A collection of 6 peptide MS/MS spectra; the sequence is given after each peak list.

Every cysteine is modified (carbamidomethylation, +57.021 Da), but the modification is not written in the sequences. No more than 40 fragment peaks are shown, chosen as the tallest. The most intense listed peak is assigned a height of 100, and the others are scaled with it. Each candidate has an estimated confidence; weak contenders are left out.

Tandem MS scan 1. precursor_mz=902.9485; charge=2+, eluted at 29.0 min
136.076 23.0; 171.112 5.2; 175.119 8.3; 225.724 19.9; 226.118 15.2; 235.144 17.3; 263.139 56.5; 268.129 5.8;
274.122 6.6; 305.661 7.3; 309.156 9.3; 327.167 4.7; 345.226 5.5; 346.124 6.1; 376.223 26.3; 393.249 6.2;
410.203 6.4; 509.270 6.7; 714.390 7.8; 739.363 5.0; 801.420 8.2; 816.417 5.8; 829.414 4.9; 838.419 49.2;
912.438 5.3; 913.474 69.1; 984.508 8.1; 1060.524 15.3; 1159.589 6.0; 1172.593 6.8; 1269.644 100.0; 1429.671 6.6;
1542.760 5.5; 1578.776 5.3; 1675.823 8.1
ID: YVLCPSTAPGPTLSADR
ID confidence: near certain, 99%
Annotation: 175.119: y(1); 816.417: y(8); 913.474: y(9); 984.508: y(10); 1172.593: y(12); 1269.644: y(13); 1429.671: y(14); 1542.760: y(15); 263.139: b(2); 376.223: b(3); 235.144: a(2); 226.118: int APG; 274.122: int LC; 327.167: int TAPG; 136.076: Y immonium

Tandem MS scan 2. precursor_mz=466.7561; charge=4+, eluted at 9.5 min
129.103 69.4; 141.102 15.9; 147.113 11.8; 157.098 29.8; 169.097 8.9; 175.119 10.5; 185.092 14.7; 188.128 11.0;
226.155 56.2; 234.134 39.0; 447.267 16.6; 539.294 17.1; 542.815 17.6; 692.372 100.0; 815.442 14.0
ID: SPAPKPSDLRPGDVSGKR
ID confidence: very likely, 90%
Annotation: 175.119: y(1); 447.267: y(4); 815.442: y(8); 542.815: y(10)^2; 692.372: y(13)^2; 185.092: b(2); 157.098: a(2); 141.102: int PA-CO; 169.097: int PA; 226.155: int PK

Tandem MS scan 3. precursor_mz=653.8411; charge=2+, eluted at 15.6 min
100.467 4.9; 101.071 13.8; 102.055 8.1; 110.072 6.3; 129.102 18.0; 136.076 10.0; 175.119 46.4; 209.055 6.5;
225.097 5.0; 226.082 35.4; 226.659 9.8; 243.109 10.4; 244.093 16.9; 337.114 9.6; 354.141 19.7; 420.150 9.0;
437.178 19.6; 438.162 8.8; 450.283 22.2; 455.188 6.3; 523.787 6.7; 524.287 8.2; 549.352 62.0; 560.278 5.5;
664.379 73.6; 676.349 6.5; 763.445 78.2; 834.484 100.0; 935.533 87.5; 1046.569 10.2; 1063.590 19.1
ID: ENQTAVDVFKR
ID confidence: near certain, 99%
Annotation: 175.119: y(1); 450.283: y(3); 549.352: y(4); 664.379: y(5); 763.445: y(6); 834.484: y(7); 935.533: y(8); 1063.590: y(9); 244.093: b(2); 1046.569: y(9)-NH3; 523.787: y(9)-NH3^2; 226.082: b(2)-H2O; 354.141: b(3)-H2O; 455.188: b(4)-H2O; 102.055: a(1); 243.109: int NQ; 101.071: Q immonium; 524.287: y(9)-NH3^2 M+1

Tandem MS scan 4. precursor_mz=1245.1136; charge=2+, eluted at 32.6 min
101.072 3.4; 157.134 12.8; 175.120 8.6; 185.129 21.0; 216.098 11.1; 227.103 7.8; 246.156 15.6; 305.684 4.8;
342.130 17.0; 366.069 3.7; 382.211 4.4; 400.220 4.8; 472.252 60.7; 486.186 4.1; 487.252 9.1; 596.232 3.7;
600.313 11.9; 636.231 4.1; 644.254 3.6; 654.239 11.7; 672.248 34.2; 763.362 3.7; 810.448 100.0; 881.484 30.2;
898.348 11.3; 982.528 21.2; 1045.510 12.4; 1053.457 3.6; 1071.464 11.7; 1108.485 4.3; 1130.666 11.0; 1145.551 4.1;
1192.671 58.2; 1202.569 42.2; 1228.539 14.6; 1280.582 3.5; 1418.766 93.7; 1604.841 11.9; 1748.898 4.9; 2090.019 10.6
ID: ALSQPEDGSGEPEPLTAPLQPEAR
ID confidence: near certain, 99%
Annotation: 175.120: y(1); 246.156: y(2); 472.252: y(4); 600.313: y(5); 810.448: y(7); 881.484: y(8); 982.528: y(9); 1192.671: y(11); 1418.766: y(13); 1604.841: y(15); 1748.898: y(17); 2090.019: y(20); 1045.510: y(20)^2; 185.129: b(2); 400.220: b(4); 1071.464: b(11); 382.211: b(4)-H2O; 1053.457: b(11)-H2O; 157.134: a(2); 216.098: int SQ; 227.103: int PE; 342.130: int PED; 486.186: int PEDGS; 101.072: Q immonium

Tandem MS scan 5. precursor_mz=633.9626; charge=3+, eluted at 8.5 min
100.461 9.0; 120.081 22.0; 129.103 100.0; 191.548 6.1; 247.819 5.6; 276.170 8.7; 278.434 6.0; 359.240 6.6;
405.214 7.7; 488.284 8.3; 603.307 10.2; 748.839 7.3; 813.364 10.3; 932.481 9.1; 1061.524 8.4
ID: FKEGTEM[Oxidation]ENSKDELAR
ID confidence: very likely, 90%
Annotation: 359.240: y(3); 488.284: y(4); 603.307: y(5); 932.481: y(8); 1061.524: y(9); 276.170: b(2); 405.214: b(3); 120.081: F immonium

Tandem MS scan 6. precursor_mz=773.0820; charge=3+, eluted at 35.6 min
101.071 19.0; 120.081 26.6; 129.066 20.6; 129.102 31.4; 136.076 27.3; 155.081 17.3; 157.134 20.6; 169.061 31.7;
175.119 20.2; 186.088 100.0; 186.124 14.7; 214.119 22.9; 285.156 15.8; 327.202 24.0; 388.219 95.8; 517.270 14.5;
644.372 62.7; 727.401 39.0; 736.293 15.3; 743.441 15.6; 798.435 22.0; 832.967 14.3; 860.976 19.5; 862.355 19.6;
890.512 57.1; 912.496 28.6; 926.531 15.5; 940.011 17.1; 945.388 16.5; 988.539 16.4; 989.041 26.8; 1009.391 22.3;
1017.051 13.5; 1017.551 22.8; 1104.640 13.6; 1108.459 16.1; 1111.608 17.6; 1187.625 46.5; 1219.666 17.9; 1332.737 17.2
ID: GQVGPGTGPLELEGVKAPLEPGSK
ID confidence: very likely, 90%
Annotation: 388.219: y(4); 727.401: y(7); 798.435: y(8); 926.531: y(9); 860.976: y(17)^2; 940.011: y(19)^2; 988.539: y(20)^2; 1017.051: y(21)^2; 186.088: b(2); 285.156: b(3); 129.102: y(1)-H2O; 169.061: b(2)-NH3; 101.071: Q immonium; 989.041: y(20)^2 M+1; 1017.551: y(21)^2 M+1

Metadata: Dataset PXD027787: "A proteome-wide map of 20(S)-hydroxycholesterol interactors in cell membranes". The biological material was derived from Mus musculus. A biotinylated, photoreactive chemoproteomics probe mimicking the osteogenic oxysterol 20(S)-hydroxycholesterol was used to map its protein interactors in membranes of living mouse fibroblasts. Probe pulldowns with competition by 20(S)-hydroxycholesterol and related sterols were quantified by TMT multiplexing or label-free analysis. Recorded for this sample: strain: NIH3T3; material: cell lysate; extract: biotinylated 20(S)-hydroxycholesterol probe pulldown. For digestion, trypsin was used. Fragmentation: HCD.